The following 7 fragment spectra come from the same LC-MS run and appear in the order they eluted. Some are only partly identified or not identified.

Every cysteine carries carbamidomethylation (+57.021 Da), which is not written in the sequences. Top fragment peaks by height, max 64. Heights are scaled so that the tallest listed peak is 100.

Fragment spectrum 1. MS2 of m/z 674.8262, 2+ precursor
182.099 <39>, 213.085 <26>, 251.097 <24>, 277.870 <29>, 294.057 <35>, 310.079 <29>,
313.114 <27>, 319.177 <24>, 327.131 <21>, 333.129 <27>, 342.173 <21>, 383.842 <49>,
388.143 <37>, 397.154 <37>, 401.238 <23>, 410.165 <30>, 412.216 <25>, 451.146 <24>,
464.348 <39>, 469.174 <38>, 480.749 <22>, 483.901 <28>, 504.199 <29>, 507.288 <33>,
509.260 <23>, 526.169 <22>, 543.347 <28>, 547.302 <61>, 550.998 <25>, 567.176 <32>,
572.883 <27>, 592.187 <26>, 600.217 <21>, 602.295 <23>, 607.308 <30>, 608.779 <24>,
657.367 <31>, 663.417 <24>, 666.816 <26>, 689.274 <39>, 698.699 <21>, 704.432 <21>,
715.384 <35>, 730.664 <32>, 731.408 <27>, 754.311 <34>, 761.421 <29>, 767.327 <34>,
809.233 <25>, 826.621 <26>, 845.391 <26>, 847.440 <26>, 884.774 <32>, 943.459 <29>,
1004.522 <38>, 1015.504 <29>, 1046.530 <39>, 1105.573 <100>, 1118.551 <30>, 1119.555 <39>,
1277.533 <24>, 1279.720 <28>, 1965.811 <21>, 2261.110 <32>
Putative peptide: NETSADAIFAGRP
Confidence: 0.90
Could also be: none found
Matched intensity: 14%
Cleavages seen: 4 of 12
Peak identities: {"547.302": "y5", "1004.522": "y10", "1105.573": "y11 +T", "689.274": "b7", "327.131": "b3-H2O", "608.779": "b12-NH3(2+)"}

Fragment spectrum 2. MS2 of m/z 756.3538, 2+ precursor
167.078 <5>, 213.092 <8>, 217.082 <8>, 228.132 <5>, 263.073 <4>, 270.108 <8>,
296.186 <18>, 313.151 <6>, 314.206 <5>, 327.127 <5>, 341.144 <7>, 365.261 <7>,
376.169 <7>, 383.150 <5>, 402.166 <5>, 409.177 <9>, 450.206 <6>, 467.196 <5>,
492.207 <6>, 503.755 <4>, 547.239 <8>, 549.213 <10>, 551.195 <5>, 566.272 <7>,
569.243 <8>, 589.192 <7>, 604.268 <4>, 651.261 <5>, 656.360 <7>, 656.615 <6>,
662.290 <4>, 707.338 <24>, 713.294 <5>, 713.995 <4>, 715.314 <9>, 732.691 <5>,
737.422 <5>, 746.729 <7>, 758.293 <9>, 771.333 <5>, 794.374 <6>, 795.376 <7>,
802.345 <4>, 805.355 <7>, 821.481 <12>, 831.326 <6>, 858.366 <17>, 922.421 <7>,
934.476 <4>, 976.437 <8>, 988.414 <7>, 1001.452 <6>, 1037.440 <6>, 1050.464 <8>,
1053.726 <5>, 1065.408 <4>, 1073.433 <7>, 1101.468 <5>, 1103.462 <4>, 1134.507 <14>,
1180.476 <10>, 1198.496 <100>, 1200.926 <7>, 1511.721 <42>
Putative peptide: ISIPDGASGFGTM(+15.99)DK
Confidence: 0.90
Could also be: none found
Matched intensity: 37%
Cleavages seen: 5 of 14
Peak identities: {"409.177": "y3 +M(+15.99)DK", "771.333": "y7", "858.366": "y8 +S", "1101.468": "y11 +DGA", "1198.496": "y12 +P", "314.206": "b3 +ISI", "492.207": "y4-H2O", "707.338": "y7-CH4SO", "922.421": "y10-CH4SO", "1134.507": "y12-CH4SO", "1180.476": "y12-H2O", "270.108": "internal PDG", "341.144": "internal PDGA"}

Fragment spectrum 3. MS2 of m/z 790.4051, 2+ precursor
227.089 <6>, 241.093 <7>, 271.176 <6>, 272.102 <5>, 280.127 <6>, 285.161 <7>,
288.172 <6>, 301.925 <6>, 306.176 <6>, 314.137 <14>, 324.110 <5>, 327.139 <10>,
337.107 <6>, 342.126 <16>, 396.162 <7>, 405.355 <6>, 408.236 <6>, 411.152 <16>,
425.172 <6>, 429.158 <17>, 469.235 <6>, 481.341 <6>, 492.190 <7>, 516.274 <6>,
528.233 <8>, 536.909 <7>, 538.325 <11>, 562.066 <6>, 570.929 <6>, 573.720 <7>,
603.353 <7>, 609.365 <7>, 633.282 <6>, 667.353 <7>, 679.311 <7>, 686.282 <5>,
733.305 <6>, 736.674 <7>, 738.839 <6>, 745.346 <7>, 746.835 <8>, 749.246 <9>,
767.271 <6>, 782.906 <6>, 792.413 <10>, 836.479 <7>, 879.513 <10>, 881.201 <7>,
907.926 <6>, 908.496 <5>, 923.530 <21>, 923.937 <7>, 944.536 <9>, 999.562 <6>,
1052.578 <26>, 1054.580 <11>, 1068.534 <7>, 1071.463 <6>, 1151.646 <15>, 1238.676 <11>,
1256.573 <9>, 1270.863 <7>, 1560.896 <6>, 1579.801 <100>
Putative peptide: DPESVEAAAATLHIR
Confidence: 0.90
Could also be: none found
Matched intensity: 38%
Cleavages seen: 4 of 14
Peak identities: {"923.530": "y9", "1052.578": "y10 +E", "1151.646": "y11 +V", "1238.676": "y12 +S", "342.126": "b3 +DPE", "429.158": "b4 +S", "271.176": "y2-NH3", "408.236": "y3-NH3", "411.152": "b4-H2O", "1579.801": "p"}

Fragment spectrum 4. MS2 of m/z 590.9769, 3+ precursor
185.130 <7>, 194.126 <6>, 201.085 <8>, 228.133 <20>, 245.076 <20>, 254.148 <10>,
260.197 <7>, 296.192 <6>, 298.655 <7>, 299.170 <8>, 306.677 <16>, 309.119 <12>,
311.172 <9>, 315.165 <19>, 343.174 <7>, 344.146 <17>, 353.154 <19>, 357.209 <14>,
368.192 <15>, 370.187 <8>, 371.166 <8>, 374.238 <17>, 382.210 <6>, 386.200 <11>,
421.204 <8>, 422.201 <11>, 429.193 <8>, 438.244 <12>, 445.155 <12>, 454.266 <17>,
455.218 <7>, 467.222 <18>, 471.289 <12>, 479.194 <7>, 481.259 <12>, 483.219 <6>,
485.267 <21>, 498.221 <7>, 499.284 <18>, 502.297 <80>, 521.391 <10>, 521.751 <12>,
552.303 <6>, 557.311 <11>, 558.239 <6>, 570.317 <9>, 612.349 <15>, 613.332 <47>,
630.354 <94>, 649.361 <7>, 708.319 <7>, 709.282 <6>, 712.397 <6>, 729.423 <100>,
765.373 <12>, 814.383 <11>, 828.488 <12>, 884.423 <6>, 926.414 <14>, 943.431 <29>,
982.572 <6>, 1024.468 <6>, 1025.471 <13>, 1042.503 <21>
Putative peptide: ASLNLAEDEVVQGANLK
Confidence: 0.99
Could also be: none found
Matched intensity: 69%
Cleavages seen: 10 of 16
Peak identities: {"260.197": "y2 +LK", "374.238": "y3 +N", "502.297": "y5 +GA", "630.354": "y6 +Q", "729.423": "y7 +V", "828.488": "y8 +V", "386.200": "b4", "499.284": "b5 +L", "570.317": "b6 +A", "814.383": "b8 +ED", "943.431": "b9 +E", "1042.503": "b10 +V", "357.209": "y3-NH3", "485.267": "y5-NH3", "613.332": "y6-NH3", "712.397": "y7-NH3", "254.148": "b3-H2O", "368.192": "b4-H2O", "552.303": "b6-H2O", "926.414": "b9-NH3", "1025.471": "b10-NH3", "471.289": "a5", "201.085": "internal AE", "228.133": "internal LN", "245.076": "internal ED", "299.170": "internal NLA", "315.165": "internal SLN", "344.146": "internal DEV", "371.166": "internal QGAN", "429.193": "internal LAED", "445.155": "internal AEDE"}

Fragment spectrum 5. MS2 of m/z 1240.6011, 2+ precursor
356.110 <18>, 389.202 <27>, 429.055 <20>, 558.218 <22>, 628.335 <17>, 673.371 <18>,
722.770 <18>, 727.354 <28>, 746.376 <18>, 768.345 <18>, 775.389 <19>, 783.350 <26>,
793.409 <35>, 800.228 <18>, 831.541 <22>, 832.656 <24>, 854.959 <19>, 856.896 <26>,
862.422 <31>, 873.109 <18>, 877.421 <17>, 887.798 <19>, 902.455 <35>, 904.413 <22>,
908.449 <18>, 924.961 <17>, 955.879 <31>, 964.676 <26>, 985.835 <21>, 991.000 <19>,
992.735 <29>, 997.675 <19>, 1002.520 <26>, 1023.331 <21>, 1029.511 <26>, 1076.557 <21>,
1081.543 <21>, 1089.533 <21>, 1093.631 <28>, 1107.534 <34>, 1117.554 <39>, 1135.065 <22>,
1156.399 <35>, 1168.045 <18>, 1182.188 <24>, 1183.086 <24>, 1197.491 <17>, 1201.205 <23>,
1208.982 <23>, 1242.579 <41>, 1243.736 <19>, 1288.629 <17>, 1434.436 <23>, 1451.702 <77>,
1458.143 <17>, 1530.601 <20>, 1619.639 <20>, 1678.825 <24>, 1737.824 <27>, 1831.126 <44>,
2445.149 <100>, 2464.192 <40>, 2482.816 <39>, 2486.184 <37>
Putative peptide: ESISGASLGQVYTADVDDQQVAVK
Confidence: 0.60
Could also be: none found
Peak identities: {"902.455": "y8", "1288.629": "y12", "1451.702": "y13 +Y", "1678.825": "y15 +QV", "924.961": "y17(2+) +LG", "1029.511": "b11", "727.354": "b8-H2O"}

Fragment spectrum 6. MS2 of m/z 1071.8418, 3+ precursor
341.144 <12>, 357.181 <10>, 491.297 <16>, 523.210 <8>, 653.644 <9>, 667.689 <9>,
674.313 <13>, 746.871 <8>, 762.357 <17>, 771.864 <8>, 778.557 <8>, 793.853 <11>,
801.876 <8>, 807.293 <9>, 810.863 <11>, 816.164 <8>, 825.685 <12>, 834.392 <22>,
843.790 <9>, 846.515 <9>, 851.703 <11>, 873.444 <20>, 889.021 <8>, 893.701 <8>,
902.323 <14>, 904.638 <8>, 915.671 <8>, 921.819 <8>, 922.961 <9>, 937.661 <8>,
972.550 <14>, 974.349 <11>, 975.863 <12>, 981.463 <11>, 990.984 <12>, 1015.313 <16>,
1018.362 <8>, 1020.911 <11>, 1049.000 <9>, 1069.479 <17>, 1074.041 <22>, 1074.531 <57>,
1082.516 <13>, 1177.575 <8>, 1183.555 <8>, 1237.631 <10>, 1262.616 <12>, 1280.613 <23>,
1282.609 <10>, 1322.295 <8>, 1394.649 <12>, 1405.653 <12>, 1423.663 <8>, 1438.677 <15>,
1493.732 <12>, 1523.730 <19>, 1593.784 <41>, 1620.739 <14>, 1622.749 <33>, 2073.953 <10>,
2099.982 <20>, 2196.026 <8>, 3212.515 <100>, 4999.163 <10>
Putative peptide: AGVQNTLHPTWGPYAPENPTTFSGSLDEAR
Confidence: 0.90
Could also be: none found
Matched intensity: 23%
Cleavages seen: 9 of 29
Peak identities: {"834.392": "y8", "981.463": "y9 +F", "1082.516": "y10 +T", "1183.555": "y11 +T", "1280.613": "y12 +P", "1394.649": "y13 +N", "762.357": "y14(2+) +E", "1620.739": "y15 +P", "810.863": "y15(2+)", "1262.616": "b12", "1593.784": "b15 +PYA", "357.181": "y3-H2O", "801.876": "y15-H2O(2+)", "341.144": "internal PEN"}

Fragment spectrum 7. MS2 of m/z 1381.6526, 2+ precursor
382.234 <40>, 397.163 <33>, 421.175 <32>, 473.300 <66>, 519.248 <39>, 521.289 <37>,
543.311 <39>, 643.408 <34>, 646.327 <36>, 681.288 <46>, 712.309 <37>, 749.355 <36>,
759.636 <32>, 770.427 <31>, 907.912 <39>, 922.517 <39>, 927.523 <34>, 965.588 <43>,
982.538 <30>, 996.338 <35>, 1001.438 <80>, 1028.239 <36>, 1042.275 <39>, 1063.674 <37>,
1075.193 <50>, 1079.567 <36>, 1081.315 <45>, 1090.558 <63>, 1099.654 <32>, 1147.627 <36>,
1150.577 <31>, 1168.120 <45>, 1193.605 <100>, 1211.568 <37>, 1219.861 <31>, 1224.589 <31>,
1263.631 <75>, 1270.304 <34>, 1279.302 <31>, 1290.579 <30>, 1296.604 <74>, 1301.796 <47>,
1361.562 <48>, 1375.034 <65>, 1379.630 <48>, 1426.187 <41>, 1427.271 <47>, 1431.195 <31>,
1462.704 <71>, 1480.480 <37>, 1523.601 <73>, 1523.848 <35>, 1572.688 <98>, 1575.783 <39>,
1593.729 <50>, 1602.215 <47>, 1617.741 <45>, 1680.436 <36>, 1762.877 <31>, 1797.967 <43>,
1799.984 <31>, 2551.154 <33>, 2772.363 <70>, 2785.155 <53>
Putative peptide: VESAEGEVAEWLEAATDQGVM(+15.99)AIVNK
Confidence: 0.60
Could also be: none found
Peak identities: {"473.300": "y4", "1090.558": "y10", "1462.704": "y14", "1575.783": "y15 +L", "1001.438": "b10"}

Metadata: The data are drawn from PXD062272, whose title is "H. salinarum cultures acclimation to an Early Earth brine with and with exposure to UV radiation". Organism(s): Halobacterium salinarum NRC-1. Recorded for this sample: strain: NRC-1; material: cell envelope extract; extract: cell envelope proteins, tryptic digest. The enzyme used for digestion was trypsin. Which instrument? maXis.